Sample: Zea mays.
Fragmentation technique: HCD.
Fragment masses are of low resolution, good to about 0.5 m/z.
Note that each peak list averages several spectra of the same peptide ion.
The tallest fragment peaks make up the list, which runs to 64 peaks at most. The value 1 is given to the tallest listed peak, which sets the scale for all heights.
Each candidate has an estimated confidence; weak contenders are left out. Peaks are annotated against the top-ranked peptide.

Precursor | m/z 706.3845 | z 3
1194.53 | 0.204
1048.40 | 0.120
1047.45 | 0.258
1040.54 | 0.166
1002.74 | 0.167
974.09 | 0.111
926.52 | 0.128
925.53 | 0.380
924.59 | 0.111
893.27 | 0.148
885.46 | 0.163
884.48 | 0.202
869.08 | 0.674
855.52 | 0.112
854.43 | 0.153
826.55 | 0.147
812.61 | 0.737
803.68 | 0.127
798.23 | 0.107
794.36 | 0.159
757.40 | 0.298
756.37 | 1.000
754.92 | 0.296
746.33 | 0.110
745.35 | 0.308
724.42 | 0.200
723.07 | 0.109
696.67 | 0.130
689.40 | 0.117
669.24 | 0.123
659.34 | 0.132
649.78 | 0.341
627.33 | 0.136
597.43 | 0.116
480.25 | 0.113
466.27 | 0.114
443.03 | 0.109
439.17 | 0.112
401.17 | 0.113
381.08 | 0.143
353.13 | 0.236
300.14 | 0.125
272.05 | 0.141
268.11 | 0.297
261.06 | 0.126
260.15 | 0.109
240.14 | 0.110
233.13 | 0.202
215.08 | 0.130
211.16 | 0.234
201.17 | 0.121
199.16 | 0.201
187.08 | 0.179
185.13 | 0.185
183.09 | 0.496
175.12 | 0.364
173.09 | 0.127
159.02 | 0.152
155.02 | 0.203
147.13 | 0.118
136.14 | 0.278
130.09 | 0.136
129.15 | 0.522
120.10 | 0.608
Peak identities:
175.12  y1
659.34  y6
756.37  y7
884.48  y8
1047.45  y9
1194.53  y10
754.92  y14^2
812.61  y15^2
869.08  y16^2
925.53  y17^2
974.09  y18^2
649.78  y18^3
1002.74  y19^2
268.11  b3
381.08  b4
272.05  y2-H2O
401.17  y4-NH3
240.14  a3
466.27  a5
120.10  Imm-F
136.14  Imm-Y
757.40  y7 iso1
1048.40  y9 iso1
Potential peptides: {"LGPLIDGSGLFYKPLQAGDR": 0.99}
PTMs: none | Theoretical neutral mass: 2116.1317 Da | Explained intensity: 51% | Residues whose order the peaks leave open: G7-L10, L15-D19